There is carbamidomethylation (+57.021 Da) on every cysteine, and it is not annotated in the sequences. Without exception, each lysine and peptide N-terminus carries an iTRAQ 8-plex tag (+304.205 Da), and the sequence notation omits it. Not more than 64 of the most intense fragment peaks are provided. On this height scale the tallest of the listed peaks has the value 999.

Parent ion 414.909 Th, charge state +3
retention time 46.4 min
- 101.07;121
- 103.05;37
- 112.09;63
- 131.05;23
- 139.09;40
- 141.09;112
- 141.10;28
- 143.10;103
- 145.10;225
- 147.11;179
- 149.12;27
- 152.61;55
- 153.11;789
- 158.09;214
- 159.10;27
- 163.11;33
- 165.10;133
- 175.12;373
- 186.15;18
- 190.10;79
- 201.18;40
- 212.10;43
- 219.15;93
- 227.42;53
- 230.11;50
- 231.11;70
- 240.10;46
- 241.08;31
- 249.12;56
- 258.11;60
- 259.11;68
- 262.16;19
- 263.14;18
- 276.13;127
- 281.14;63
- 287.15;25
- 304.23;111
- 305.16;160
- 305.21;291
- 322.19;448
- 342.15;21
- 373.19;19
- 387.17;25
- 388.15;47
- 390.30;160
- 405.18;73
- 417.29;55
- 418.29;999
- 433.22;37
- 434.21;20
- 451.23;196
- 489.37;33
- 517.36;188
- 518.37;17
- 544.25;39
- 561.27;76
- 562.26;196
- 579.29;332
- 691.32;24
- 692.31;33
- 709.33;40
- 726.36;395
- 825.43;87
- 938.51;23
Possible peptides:
1) IVFQEFR, near certain
Molecular formula: C52[13C]7H91N14[15N]O14; Theoretical neutral mass: 1241.7075 Da; Cleavages seen: 6 of 6; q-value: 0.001; Neutral mass: 1241.705 Da
Identified fragments:
- 101.07;121 (imm(Q))
- 103.05;37 (?)
- 112.09;63 (imm(R-NH3))
- 131.05;23 (?)
- 139.09;40 (?)
- 141.09;112 (?)
- 141.10;28 (?)
- 143.10;103 (?)
- 145.10;225 (?)
- 147.11;179 (?)
- 149.12;27 (?)
- 152.61;55 (?)
- 153.11;789 (?)
- 158.09;214 (y1-NH3)
- 159.10;27 (?)
- 163.11;33 (?)
- 165.10;133 (?)
- 175.12;373 (y1)
- 186.15;18 (?)
- 190.10;79 (?)
- 201.18;40 (?)
- 212.10;43 (?)
- 219.15;93 (?)
- 227.42;53 (?)
- 230.11;50 (int(QE-CO))
- 231.11;70 (?)
- 240.10;46 (int(QE-H2O))
- 241.08;31 (?)
- 249.12;56 (?)
- 258.11;60 (int(QE))
- 259.11;68 (?)
- 262.16;19 (?)
- 263.14;18 (?)
- 276.13;127 (int(FQ))
- 281.14;63 (y4-H2O++)
- 287.15;25 (?)
- 304.23;111 (?)
- 305.16;160 (y2-NH3)
- 305.21;291 (?)
- 322.19;448 (y2)
- 342.15;21 (?)
- 373.19;19 (?)
- 387.17;25 (?)
- 388.15;47 (?)
- 390.30;160 (a1)
- 405.18;73 (int(FQE))
- 417.29;55 (?)
- 418.29;999 (b1)
- 433.22;37 (y3-H2O)
- 434.21;20 (?)
- 451.23;196 (y3)
- 489.37;33 (a2)
- 517.36;188 (b2)
- 518.37;17 (?)
- 544.25;39 (?)
- 561.27;76 (y4-H2O)
- 562.26;196 (y4-NH3)
- 579.29;332 (y4)
- 691.32;24 (?)
- 692.31;33 (?)
- 709.33;40 (y5-NH3)
- 726.36;395 (y5)
- 825.43;87 (y6)
- 938.51;23 (?)

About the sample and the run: Sampled organism(s): Capra hircus. The sample: strain: Anhui white goat; material: ovary; itraq mix: prepubertal and pubertal ovaries. Peptides were produced with trypsin as the protease. The experiment used Q Exactive HF as its mass spectrometer.